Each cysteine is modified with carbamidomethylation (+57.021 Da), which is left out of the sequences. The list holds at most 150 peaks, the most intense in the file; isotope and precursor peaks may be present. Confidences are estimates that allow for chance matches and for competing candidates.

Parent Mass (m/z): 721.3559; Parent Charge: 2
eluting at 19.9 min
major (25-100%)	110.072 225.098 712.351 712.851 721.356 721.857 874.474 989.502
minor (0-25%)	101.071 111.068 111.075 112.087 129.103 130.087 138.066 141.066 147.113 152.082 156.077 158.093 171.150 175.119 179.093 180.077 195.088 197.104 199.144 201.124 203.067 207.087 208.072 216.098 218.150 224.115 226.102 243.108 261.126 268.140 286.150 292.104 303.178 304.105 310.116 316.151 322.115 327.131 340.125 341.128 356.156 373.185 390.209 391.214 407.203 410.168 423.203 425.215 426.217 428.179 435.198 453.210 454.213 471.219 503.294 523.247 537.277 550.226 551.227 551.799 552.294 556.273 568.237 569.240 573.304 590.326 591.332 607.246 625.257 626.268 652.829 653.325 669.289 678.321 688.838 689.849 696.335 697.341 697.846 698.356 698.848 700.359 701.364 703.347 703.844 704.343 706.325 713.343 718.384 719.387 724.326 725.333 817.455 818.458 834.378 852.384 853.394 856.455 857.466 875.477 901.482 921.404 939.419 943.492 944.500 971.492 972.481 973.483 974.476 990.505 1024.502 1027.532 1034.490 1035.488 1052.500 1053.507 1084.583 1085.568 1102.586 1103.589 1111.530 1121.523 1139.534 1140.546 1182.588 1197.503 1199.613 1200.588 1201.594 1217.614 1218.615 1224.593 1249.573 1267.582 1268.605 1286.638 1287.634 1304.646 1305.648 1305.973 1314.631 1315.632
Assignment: HSDLN(deam)GVQSLSQR, probability 99%
Mods: deamidation on N5 | Molecular formula: C58H96N20O23 | Calculated mass: 1440.6957 Da | Precursor error: +1.1 ppm | Share of listed intensity explained: 92% | Bond coverage: 12 of 12 | Observed mass: 1440.697 Da | Order not shown by the fragments: none
Assigned peaks: 175.119 y1, 303.178 y2, 390.209 y3, 503.294 y4, 590.326 y5, 718.384 y6, 817.455 y7, 874.474 y8, 989.502 y9, 1102.586 y10, 551.799 y10²⁺, 1217.614 y11, 1304.646 y12, 652.829 y12²⁺, 225.098 b2, 340.125 b3, 453.210 b4, 568.237 b5, 625.257 b6, 724.326 b7, 852.384 b8, 939.419 b9, 1052.500 b10, 1139.534 b11, 1267.582 b12, 158.093 y1-NH3, 286.150 y2-NH3, 373.185 y3-NH3, 573.304 y5-NH3, 701.364 y6-NH3, 971.492 y9-H2O, 972.481 y9-NH3, 1084.583 y10-H2O, 1085.568 y10-NH3, 1199.613 y11-H2O, 1200.588 y11-NH3, 1286.638 y12-H2O, 207.087 b2-H2O, 322.115 b3-H2O, 435.198 b4-H2O, 550.226 b5-H2O, 607.246 b6-H2O, 834.378 b8-H2O, 921.404 b9-H2O, 1034.490 b10-H2O, 1121.523 b11-H2O, 1249.573 b12-H2O, 197.104 a2, 425.215 a4, 696.335 a7, 1024.502 a10, 1111.530 a11, 712.351 p-H2O²⁺, 721.356 p²⁺, 201.124 int. SL, 203.067 int. SD, 216.098 int. QS, 316.151 int. SDL, 101.071 Imm-Q, 110.072 Imm-H, 112.087 Imm-R-NH3, 111.075 Imm-H M+1, 226.102 b2 M+1, 341.128 b3 M+1, 391.214 y3 M+1, 426.217 a4 M+1, 454.213 b4 M+1, 551.227 b5-H2O M+1, 552.294 y10²⁺ M+1, 569.240 b5 M+1, 591.332 y5 M+1, 626.268 b6 M+1, 653.325 y12²⁺ M+1, 712.851 p-H2O²⁺ M+1, 713.343 p-H2O²⁺ M+2, 719.387 y6 M+1, 721.857 p²⁺ M+1, 725.333 b7 M+1, 818.458 y7 M+1, 853.394 b8 M+1, 875.477 y8 M+1, 973.483 y9-NH3 M+1, 990.505 y9 M+1, 1035.488 b10-H2O M+1, 1053.507 b10 M+1, 1103.589 y10 M+1, 1140.546 b11 M+1, 1201.594 y11-NH3 M+1, 1218.615 y11 M+1, 1268.605 b12 M+1, 1287.634 y12-H2O M+1, 1305.648 y12 M+1

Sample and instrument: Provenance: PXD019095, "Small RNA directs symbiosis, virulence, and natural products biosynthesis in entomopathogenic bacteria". The sample was sourced from Photorhabdus laumondii. The study examines how the Hfq-dependent small RNA ArcZ controls specialized metabolite production in entomopathogenic bacteria by base-pairing with the mRNA of the repressor HexA. Label-free proteomics of bacterial cell pellets was used alongside transcriptomics to describe the regulon. Digested with trypsin. Instrument = Q Exactive.